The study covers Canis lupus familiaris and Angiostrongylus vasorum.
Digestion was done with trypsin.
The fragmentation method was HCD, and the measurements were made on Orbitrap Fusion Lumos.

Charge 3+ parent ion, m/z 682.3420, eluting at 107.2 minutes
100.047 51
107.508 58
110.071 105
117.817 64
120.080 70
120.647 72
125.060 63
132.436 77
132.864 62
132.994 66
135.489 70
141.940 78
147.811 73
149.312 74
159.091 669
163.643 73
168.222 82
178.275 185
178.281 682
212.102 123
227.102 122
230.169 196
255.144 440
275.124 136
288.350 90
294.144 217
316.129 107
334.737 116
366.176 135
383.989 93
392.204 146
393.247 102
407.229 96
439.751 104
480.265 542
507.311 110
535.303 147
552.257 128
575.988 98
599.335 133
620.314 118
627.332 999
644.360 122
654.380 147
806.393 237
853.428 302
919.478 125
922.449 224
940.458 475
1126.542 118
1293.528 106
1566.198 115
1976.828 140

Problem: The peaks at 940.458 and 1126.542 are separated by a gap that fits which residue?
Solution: Here the gap is 186.084, a match for tryptophan (W) with its residue mass of 186.079.

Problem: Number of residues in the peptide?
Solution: Number of residues: 14.

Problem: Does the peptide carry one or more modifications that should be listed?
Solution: Yes. Modification(s): a TMT 6/10/11-plex tag on the N-terminus.

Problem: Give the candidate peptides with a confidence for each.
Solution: [+229.1629]-SYFPESWLWEVHHV
How sure: 99%

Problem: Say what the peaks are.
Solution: 255.144 y2, 392.204 y3, 620.314 y5, 806.393 y6, 919.478 y7, 480.265 b2, 627.332 b3, 853.428 b5, 940.458 b6, 1126.542 b7, 922.449 b6-H2O, 599.335 a3, 227.102 int PE, 275.124 int HH, 316.129 int WE, 366.176 int EVH, 552.257 int WEVH, 110.071 imm. H, 120.080 imm. F, 159.091 imm. W, 230.169 intact tag

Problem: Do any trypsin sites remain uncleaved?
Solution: Missed cleavages: none.

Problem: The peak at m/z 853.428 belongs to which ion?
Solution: Ion: b5. m/z: 853.428. Corresponds to the first 5 residues (SYFPE), charge 1+.